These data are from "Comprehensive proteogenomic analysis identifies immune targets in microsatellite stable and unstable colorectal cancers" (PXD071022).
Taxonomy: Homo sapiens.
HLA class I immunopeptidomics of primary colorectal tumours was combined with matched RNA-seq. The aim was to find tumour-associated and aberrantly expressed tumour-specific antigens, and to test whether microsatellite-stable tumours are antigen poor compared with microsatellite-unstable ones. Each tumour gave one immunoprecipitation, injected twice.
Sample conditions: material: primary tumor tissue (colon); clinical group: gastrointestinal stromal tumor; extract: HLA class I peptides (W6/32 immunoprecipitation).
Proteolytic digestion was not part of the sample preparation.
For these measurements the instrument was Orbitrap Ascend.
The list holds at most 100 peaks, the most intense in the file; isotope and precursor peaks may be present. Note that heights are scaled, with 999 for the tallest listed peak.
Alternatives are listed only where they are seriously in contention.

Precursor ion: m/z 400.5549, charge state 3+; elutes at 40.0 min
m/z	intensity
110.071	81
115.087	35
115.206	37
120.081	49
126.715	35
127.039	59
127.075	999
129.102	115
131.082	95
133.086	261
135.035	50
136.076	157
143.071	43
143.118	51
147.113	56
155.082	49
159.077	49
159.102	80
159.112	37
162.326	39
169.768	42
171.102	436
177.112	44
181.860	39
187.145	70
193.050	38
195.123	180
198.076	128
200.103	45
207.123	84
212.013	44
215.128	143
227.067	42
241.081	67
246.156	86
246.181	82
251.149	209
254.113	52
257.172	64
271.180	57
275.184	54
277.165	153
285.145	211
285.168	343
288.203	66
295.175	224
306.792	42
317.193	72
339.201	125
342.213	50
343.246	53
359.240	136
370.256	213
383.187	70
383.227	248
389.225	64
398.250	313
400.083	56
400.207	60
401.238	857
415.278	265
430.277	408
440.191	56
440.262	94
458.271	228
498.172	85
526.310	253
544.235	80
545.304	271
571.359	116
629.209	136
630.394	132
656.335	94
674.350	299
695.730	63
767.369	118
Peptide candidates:
1. RQLQEDAARL [near certain, 99%]
Mods: none; Cleavages seen: 7 of 9; Organism: Homo sapiens; Observed mass: 1198.643 Da
Peaks accounted for:
- a(2), 257.172
- y(2)-NH3, 271.180
- b(2), 285.168
- y(2), 288.203
- y(3)-NH3, 342.213
- y(3), 359.240
- a(3), 370.256
- b(3), 398.250
- y(4), 430.277
- b(4), 526.310
- y(5), 545.304
- y(6)-H2O, 656.335
- y(6), 674.350